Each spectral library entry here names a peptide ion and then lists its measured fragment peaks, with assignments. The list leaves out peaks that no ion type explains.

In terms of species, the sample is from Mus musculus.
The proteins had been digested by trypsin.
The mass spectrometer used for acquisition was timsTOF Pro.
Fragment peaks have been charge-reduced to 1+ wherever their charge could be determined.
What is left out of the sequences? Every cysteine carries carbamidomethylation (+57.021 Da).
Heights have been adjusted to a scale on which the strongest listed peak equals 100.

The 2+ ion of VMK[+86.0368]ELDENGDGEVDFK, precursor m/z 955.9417
(294.183,1) <y2>
(445.248,4) <b3>
(574.291,7) <b4>
(659.378,2) <a5>
(687.375,4) <b5>
(694.337,2) <y6>
(866.390,3) <y8>
(980.436,2) <y9>
(981.434,2) <y9 isotope>
(1224.500,7) <y11>
(1337.584,4) <y12>
(1466.627,1) <y13>
(1663.736,1) <y14-NH3>
(1680.760,7) <y14>
(1910.870,100) <precursor>
Est. probability: 0.90

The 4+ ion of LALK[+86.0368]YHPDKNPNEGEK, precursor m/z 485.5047
(328.224,3) <internal-LK[+86.0368]>
(337.162,2) <y6 2+>
(399.260,3) <internal-ALK[+86.0368]>
(476.561,3) <y12 3+>
(628.342,3) <internal-LK[+86.0368]YH>
(632.808,3) <y11 2+>
(673.312,6) <y6>
(877.942,3) <y14 2+>
(915.453,2) <y8>
(1127.535,11) <y10>
(1427.653,8) <y12>
(1623.782,3) <y13-H2O>
(1641.785,32) <y13>
(1737.861,5) <y14-NH3>
(1754.879,100) <y14>
(1807.884,5) <y15-H2O>
(1825.906,66) <y15>
Est. probability: 0.90